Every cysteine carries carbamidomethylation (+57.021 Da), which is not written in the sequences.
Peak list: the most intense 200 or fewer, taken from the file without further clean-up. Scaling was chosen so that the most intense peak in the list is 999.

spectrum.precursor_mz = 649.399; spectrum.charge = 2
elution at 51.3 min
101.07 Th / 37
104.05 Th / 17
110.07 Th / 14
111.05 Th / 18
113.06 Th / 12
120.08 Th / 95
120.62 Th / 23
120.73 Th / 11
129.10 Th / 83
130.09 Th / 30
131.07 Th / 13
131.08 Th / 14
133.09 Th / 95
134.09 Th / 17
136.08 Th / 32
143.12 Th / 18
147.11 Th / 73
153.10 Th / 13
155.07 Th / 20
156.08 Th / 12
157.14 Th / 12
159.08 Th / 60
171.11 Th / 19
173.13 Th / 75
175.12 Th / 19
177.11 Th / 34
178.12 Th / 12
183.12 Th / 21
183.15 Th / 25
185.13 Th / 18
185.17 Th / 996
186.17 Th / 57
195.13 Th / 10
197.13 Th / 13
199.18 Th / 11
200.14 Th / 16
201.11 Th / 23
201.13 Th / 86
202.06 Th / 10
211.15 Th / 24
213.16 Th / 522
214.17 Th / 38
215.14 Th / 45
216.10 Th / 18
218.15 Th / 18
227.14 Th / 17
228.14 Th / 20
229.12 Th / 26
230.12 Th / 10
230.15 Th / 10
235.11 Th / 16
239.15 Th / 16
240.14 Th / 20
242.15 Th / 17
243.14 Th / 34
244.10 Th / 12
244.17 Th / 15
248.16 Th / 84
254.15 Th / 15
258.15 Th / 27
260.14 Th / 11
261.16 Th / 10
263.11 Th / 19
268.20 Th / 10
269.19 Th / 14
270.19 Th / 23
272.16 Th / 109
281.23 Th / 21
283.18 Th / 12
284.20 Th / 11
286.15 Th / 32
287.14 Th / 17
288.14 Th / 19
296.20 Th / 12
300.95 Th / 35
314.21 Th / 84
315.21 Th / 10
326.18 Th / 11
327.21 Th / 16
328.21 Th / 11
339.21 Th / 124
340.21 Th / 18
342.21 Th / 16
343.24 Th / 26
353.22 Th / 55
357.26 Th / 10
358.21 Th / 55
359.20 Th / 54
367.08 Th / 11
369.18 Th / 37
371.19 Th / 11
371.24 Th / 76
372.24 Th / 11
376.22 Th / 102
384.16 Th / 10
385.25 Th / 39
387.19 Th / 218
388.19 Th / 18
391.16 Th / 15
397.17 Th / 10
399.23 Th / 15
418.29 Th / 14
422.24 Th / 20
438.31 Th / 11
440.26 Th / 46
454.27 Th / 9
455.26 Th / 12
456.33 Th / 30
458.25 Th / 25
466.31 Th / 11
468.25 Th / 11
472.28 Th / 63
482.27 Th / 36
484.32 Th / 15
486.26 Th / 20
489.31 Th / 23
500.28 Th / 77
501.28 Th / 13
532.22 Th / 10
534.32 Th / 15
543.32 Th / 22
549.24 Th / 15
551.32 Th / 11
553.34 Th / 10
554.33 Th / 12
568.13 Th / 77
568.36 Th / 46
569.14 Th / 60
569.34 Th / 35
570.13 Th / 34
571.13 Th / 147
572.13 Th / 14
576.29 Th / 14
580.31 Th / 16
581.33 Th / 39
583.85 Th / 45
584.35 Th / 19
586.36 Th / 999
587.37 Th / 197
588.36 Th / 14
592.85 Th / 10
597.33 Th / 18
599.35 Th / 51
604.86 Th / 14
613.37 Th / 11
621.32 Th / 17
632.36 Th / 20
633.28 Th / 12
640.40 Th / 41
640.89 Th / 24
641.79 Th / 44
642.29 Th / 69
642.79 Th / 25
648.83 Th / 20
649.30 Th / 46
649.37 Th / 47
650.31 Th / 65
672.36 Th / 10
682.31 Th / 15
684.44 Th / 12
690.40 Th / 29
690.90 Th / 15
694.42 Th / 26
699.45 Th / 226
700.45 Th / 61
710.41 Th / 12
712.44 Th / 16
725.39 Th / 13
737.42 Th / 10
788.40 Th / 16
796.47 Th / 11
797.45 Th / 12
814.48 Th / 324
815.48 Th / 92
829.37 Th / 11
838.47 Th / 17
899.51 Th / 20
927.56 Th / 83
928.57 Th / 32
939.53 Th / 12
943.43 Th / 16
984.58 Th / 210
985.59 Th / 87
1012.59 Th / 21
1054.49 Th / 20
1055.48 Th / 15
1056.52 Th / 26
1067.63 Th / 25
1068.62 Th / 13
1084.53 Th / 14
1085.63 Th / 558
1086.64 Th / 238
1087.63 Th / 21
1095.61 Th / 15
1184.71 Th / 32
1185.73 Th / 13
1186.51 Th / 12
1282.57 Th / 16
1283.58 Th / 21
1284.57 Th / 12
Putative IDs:
1) IVTGLDIPIQTK [0.99]
Mods: none
Molecular formula: C59H104N14O18
Explained intensity: 73%
Backbone bonds with an ion: 11 of 11
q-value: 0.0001
Source protein: ATP-dependent helicase/deoxyribonuclease subunit B (addB, A0AAW8RCI4)
Taxon: Carnobacterium divergens
Precursor neutral mass: 1296.783 Da
Residues whose order the peaks leave open: none
Peaks accounted for: 101.07 = Q immonium | 129.10 = y1-H2O | 130.09 = y1-NH3 | 131.08 = internal-TG-CO | 143.12 = internal-GL-CO | 147.11 = y1 | 159.08 = internal-TG | 171.11 = internal-GL | 173.13 = internal-VT-CO | 183.12 = internal-VT-H2O | 183.15 = internal-IP-CO | 185.17 = a2 | 186.17 = a2 13C | 201.13 = internal-VT | 211.15 = internal-IP | 213.16 = b2 | 214.17 = b2 13C | 229.12 = internal-LD | 230.12 = internal-QT | 230.15 = y2-H2O | 240.14 = internal-VTG-H2O | 242.15 = internal-IQ | 248.16 = y2 | 254.15 = internal-TGL-H2O | 258.15 = internal-VTG | 272.16 = internal-TGL | 286.15 = internal-GLD | 296.20 = b3-H2O | 314.21 = b3 | 315.21 = b3 13C | 326.18 = internal-DIP | 339.21 = internal-PIQ | 340.21 = internal-PIQ 13C | 342.21 = internal-LDI | 343.24 = a4 | 353.22 = b4-H2O | 358.21 = y3-H2O | 359.20 = y3-NH3 | 371.24 = b4 | 372.24 = b4 13C | 376.22 = y3 | 387.19 = internal-TGLD | 388.19 = internal-TGLD 13C | 399.23 = y7-NH3(2+) | 440.26 = internal-PIQT | 456.33 = a5 | 466.31 = b5-H2O | 472.28 = y4-NH3 | 484.32 = b5 | 489.31 = y4 | 534.32 = y10-H2O(2+) | 543.32 = y10(2+) | 568.36 = y5-H2O | 581.33 = b6-H2O | 583.85 = y11-H2O(2+) | 584.35 = y11-H2O(2+) 13C | 586.36 = y5 | 587.37 = y5 13C | 592.85 = y11(2+) | 599.35 = b6 | 640.40 = precursor-H2O(2+) | 640.89 = precursor-H2O(2+) 13C | 684.44 = a7 | 694.42 = b7-H2O | 699.45 = y6 | 700.45 = y6 13C | 712.44 = b7 | 796.47 = y7-H2O | 797.45 = y7-NH3 | 814.48 = y7 | 815.48 = y7 13C | 927.56 = y8 | 928.57 = y8 13C | 984.58 = y9 | 985.59 = y9 13C | 1067.63 = y10-H2O | 1068.62 = y10-NH3 | 1085.63 = y10 | 1086.64 = y10 13C | 1087.63 = y10 13C2 | 1184.71 = y11

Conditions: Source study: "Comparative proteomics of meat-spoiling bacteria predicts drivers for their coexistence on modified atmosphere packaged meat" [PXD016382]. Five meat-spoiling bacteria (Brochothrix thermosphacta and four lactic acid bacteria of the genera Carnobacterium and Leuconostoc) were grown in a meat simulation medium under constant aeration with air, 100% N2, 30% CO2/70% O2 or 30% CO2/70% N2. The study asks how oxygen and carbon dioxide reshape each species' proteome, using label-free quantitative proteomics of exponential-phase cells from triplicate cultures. Sample details: material: bacterial cells; medium: meat simulation medium; time: exponential growth phase. Peptides were generated by digestion with trypsin. For these measurements the instrument was Q Exactive HF-X and fragmentation was done by HCD.